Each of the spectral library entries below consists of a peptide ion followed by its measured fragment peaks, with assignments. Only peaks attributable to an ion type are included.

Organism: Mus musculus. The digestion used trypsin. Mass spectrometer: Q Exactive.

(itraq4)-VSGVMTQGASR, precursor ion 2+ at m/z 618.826
993.478 100% = y10
145.108 56% = tag ion
487.300 32% = b4
388.231 31% = b3
175.119 30% = y1
750.357 29% = y7
906.447 21% = y9
459.305 18% = a4
216.182 16% = a1
244.177 15% = b1
245.124 10% = y2-NH3
390.209 10% = y4
158.093 10% = y1-NH3
244.129 10% = internal-SGV
975.469 9% = y10-H2O
849.425 9% = y8
518.269 8% = y5
501.242 7% = y5-NH3
373.183 6% = y4-NH3
230.114 5% = internal-TQ
602.289 5% = y6-NH3
287.135 5% = internal-TQG
262.151 4% = y2
701.378 4% = b6-H2O
331.210 4% = b2
112.087 4% = imm. R-NH3
609.821 4% = p-H2O++
257.125 4% = internal-QGA
Certainty: confident

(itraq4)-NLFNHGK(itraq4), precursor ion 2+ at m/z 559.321
348.236 100% = y2
485.296 60% = y3
259.152 58% = b1
599.339 36% = y4
372.236 33% = b2
746.407 32% = y5
291.215 28% = y1
633.348 28% = b4
145.108 26% = tag ion
859.492 20% = y6
550.810 17% = p-NH3++
519.305 17% = b3
491.310 15% = a3
582.313 13% = y4-NH3
344.241 12% = a2
110.071 10% = imm. H
231.157 10% = a1
729.381 8% = y5-NH3
742.412 7% = a5
550.315 6% = p-H2O++
770.405 5% = b5
252.109 5% = internal-NH
Certainty: confident